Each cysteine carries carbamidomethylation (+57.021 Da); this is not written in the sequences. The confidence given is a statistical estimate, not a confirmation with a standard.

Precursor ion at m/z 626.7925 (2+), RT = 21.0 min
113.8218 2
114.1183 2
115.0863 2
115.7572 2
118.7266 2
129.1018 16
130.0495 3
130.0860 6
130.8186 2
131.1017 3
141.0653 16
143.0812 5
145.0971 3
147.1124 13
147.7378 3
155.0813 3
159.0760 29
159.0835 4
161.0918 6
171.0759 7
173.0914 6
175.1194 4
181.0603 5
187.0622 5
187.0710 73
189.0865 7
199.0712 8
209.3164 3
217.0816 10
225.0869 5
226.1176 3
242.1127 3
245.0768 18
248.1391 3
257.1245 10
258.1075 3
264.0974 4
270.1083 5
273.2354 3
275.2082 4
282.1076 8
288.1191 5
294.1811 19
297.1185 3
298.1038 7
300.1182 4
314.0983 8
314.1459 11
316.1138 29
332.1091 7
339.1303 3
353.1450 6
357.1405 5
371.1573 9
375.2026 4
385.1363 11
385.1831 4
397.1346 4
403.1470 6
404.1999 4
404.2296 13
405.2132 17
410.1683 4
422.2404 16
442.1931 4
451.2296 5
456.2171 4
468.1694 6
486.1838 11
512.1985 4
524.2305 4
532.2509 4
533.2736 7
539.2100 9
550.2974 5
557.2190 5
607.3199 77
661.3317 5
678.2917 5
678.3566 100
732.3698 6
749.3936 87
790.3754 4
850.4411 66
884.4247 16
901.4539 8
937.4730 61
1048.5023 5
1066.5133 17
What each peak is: y1 at 147.1124 | y2 at 294.1811 | y3 at 422.2404 | y4 at 550.2974 | y5 at 607.3199 | y6 at 678.3566 | y7 at 749.3936 | y7++ at 375.2026 | y8 at 850.4411 | y9 at 937.4730 | y10 at 1066.5133 | b2 at 187.0710 | b3 at 316.1138 | b4 at 403.1470 | y1-H2O at 129.1018 | y1-NH3 at 130.0860 | y3-H2O at 404.2296 | y3-NH3 at 405.2132 | y4-NH3 at 533.2736 | y6-NH3 at 661.3317 | y7-NH3 at 732.3698 | y10-H2O at 1048.5023 | b3-H2O at 298.1038 | b4-H2O at 385.1363 | b5-H2O at 486.1838 | b6-H2O at 557.2190 | a2 at 159.0760 | a3 at 288.1191 | int. AA-CO at 115.0863 | int. AA at 143.0812 | int. TA-CO at 145.0971 | int. TA-H2O at 155.0813 | int. ST-CO at 161.0918 | int. ST-H2O at 171.0759 | int. TA at 173.0914 | int. ST at 189.0865 | int. ES-H2O at 199.0712 | int. ES at 217.0816 | int. DE at 245.0768 | int. QQ at 257.1245 | int. DES-H2O at 314.0983 | int. GQQ at 314.1459 | int. DES at 332.1091 | int. AGQQ at 385.1831
Call: ADESTAAGQQFK
Est. probability: 0.99
Also possible: none close
Modified residues: none; Elemental formula: C52H81N15O21; Monoisotopic mass: 1251.5731 Da; Bonds covered: 10 of 11; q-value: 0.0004; Source protein: Hypothetical lipoprotein (Fjoh_5006, A5F9W8); Protein positions: 96-107; Protein's organism: Flavobacterium johnsoniae; Stretches of unproven order: A1-D2

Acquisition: Sample: Flavobacterium johnsoniae UW101. The sample: strain: UW101; extract: SDS-PAGE gel bands, trypsin digest. For digestion, trypsin was used. Spectra were acquired on Orbitrap Fusion Lumos.